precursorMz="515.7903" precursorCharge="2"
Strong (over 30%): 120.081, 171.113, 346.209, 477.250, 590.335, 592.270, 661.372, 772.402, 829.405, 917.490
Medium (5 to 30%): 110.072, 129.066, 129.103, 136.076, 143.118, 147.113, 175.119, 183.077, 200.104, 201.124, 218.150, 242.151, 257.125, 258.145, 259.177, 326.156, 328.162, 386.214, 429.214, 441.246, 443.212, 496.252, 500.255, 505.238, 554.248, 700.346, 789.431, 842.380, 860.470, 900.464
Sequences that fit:
* LGAQALMGAAK (confidence 0.99)
Chemical formula: C44H79N13O13S; Precursor mass error: +1.9 ppm; Intensity explained: 66%; Cleavages seen: 9 of 10; From protein: Pyrroline-5-carboxylate reductase (pycr1b, F1RDD0); Location: 205-215; Protein's organism: Danio rerio
Labelled peaks: [(661.372, "y7+"), (171.113, "b2+"), (917.490, "y10+"), (477.250, "y5+"), (590.335, "y6+"), (346.209, "y4+"), (772.402, "y8-NH3+"), (789.431, "y8+"), (143.118, "a2+"), (200.104, "int AQ"), (860.470, "y9+"), (218.150, "y2+"), (147.113, "y1+"), (242.151, "b3+"), (129.103, "y1-H2O+"), (257.125, "int GAQ"), (129.066, "int GA"), (328.162, "int GAQA"), (900.464, "y10-NH3+"), (201.124, "y2-NH3+"), (441.246, "b5+")]

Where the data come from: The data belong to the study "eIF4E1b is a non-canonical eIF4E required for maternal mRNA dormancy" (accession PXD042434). The sample material stems from Danio rerio. Anti-GFP agarose immunoprecipitation from oocyte or embryo lysates, on-bead tryptic digestion; nanoLC (PepMap C18, 120 min gradient) on Orbitrap Exploris 480 or Orbitrap Eclipse with FAIMS, data-dependent acquisition. The digesting enzyme was trypsin. For these spectra the fragmentation method was HCD.